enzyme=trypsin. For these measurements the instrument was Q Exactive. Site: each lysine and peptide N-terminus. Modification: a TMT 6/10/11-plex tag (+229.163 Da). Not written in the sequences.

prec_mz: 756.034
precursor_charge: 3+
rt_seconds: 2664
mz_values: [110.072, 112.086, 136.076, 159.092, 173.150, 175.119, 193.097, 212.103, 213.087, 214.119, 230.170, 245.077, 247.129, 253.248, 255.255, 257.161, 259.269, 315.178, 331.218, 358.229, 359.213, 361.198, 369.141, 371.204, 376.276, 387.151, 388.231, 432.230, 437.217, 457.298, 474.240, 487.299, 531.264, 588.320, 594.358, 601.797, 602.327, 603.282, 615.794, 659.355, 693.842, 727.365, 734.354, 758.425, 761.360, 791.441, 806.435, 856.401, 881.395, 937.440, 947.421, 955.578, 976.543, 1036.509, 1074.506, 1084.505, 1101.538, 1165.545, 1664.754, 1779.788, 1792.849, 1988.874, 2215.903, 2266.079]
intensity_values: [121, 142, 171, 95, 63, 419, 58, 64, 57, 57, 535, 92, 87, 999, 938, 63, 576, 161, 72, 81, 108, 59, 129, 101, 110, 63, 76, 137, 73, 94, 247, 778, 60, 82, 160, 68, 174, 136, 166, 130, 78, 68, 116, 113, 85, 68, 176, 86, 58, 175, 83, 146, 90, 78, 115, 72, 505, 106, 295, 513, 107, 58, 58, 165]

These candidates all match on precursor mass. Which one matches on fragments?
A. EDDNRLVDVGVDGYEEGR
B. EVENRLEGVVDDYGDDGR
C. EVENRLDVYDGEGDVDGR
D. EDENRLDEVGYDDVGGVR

Choose D, EDENRLDEVGYDDVGGVR.

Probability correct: 99%
Peaks accounted for: 112.09 [imm. R-NH3], 136.08 [imm. Y], 175.12 [y1], 214.12 [internal-VGG], 230.17 [tag ion], 245.08 [internal-DE], 257.16 [y2-NH3], 331.22 [a1], 359.21 [b1], 371.20 [y4-NH3], 387.15 [internal-DDVG], 388.23 [y4], 437.22 [b5 2+], 474.24 [b2], 487.30 [y5], 602.33 [y6], 603.28 [b3], 615.79 [b8 2+], 693.84 [b10 2+], 856.40 [b5-NH3], 881.40 [b13-H2O 2+], 937.44 [y9], 1036.51 [y10], 1084.51 [b7-NH3], 1101.54 [b7], 1165.55 [y11], 1664.75 [b12], 1779.79 [b13], 1792.85 [y16], 2266.08 [prec]